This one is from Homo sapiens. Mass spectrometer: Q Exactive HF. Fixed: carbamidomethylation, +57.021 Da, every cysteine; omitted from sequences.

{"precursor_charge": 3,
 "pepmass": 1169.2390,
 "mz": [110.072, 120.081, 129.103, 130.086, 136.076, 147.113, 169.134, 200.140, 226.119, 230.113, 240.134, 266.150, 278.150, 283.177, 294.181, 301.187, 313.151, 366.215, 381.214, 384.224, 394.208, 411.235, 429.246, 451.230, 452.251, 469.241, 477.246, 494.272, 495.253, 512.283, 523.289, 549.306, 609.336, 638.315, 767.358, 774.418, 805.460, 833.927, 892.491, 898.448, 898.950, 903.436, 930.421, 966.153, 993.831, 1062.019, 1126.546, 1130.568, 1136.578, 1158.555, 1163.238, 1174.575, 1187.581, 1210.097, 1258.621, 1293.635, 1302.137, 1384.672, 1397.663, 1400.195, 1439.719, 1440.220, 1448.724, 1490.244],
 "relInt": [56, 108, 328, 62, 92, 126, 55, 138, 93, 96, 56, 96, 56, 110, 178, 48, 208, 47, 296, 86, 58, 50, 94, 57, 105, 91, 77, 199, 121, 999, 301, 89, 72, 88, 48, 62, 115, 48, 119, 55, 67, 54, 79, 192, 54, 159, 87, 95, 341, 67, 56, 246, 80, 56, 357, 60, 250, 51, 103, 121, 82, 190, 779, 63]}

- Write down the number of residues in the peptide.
  The peptide has 32 residues.

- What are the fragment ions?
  {"y1": 147.113, "y2": 294.181, "y3": 381.214, "y4": 452.251, "y5": 523.289, "y6": 638.315, "y7": 767.358, "y8": 930.421, "y10": 1126.546, "y13": 1397.663, "y15^2+": 833.927, "y16^2+": 898.448, "y19^2+": 1062.019, "y21^2+": 1174.575, "y22^2+": 1210.097, "y23^2+": 1258.621, "y24^2+": 1302.137, "y26^2+": 1400.195, "y27^2+": 1448.724, "b2": 200.140, "b3": 301.187, "b4": 429.246, "b8": 903.436, "b11": 1158.555, "y1-H2O": 129.103, "y1-NH3": 130.086, "y24-NH3^2+": 1293.635, "y27-H2O^2+": 1439.719, "y27-NH3^2+": 1440.220, "y28-H3PO4^2+": 1490.244, "b3-H2O": 283.177, "b4-H2O": 411.235, "b5-H3PO4": 512.283, "b6-H3PO4": 609.336, "b8-H3PO4": 805.460, "b9-H3PO4": 892.491, "a11": 1130.568, "precursor-H3PO4^3+": 1136.578, "precursor-H2O^3+": 1163.238, "int. PQ": 226.119, "int. TQ": 230.113, "int. PAP": 266.150, "int. PAPQ": 394.208, "int. PPVSPA": 549.306, "imm. F": 120.081, "imm. Y": 136.076, "y16^2+ 13C": 898.950}

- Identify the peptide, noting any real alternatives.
  AKTQT[Phospho]PPVSPAPQPTEERLPSSPVYEDAASFK, probability 0.98

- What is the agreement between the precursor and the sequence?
  We calculate m/z 1169.2344, so the error is +3.9 ppm.

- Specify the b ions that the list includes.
  b2, b3, b4, b8 and b11.

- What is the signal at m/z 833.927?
  The ion y15^2+ accounts for m/z 833.927: the last 15 residues (RLPSSPVYEDAASFK), charge 2+.

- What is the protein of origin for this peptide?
  Src substrate cortactin (CTTN, Q14247), residues 397 to 428.